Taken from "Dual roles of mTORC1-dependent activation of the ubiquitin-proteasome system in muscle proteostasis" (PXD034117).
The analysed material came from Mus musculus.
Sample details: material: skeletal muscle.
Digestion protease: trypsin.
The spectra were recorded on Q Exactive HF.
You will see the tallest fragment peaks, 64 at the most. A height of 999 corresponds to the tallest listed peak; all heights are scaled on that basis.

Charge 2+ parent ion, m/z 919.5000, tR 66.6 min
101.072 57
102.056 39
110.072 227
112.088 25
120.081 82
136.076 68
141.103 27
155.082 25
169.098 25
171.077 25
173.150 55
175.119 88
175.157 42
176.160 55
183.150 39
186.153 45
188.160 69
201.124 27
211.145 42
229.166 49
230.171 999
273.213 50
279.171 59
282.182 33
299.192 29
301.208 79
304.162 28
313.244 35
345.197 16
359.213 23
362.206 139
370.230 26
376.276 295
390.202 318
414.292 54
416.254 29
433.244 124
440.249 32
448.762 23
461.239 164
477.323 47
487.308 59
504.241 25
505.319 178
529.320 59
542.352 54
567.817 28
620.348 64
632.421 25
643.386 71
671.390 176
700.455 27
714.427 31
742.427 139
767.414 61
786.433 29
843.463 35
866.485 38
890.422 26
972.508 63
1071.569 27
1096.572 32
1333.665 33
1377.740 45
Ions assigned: 376.276 -> y1 +K[TMT6plex], 505.319 -> y2 +E, 620.348 -> y3 +D, 767.414 -> y4 +F, 866.485 -> y5 +V, 1096.572 -> y7 +TE, 1377.740 -> y10 +PLA, 390.202 -> b1 +[TMT6plex]-C[Carbamidomethyl], 461.239 -> b2 +A, 843.463 -> b6, 972.508 -> b7 +E, 1071.569 -> b8 +V, 1333.665 -> b10 +FD, 487.308 -> y2-H2O, 362.206 -> a1, 433.244 -> a2, 282.182 -> APL internal, 102.056 -> immonium E, 120.081 -> immonium F, 230.171 -> intact tag
Putative peptide: [TMT6plex]-C[Carbamidomethyl]APLATEVFDEK[TMT6plex]
Chance of being right: 99%
Elemental formula: C76[13C]8H134N16[15N]2O25S | Calculated mass: 1836.9697 Da | Precursor error: +8.5 ppm | Cleavages seen: 9 of 11 | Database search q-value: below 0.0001 | Protein match: A-kinase anchor protein 12 (Akap12, Q9WTQ5) | Protein positions: 374-385 | Organism: Mus musculus